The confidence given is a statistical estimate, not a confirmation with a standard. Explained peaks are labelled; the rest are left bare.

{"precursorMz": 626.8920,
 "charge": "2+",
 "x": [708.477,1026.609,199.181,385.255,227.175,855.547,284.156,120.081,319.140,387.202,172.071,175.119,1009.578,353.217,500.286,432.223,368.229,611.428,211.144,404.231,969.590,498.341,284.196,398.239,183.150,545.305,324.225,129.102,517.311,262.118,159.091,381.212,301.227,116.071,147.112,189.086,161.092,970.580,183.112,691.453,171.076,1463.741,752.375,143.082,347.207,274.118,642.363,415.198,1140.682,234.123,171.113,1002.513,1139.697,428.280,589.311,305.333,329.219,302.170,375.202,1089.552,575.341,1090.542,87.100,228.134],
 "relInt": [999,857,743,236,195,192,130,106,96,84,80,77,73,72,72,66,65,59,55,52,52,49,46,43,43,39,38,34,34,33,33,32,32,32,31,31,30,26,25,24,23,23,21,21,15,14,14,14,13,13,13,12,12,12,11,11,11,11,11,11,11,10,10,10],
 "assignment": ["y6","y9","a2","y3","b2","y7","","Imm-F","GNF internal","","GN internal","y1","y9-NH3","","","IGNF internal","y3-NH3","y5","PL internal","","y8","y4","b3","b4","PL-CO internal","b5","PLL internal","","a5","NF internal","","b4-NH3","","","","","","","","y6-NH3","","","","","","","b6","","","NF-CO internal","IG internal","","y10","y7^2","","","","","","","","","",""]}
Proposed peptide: LIGNFPLLPLR
Confidence in the match: confident
Modifications: none
Molecular formula: C61H101N15O13
Precursor mass error: -0.7 ppm
Backbone bonds with an ion: 9 of 10
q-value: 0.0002
Species: Verticillium dahliae
Neutral mass: 1251.769 Da
Order not fixed by the main ion series: P9-L10

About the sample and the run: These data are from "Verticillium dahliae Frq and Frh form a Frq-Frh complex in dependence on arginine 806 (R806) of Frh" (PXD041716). The sample was prepared from Verticillium dahliae JR2. Sample conditions: strain: JR2; material: mycelium; medium: simulated xylem medium; time: 2 days; extract: GFP pull-down eluate. Proteins were digested with trypsin. Data were collected on Q Exactive HF. Processing: isotope clusters collapsed and converted to charge 1; other peaks left as measured.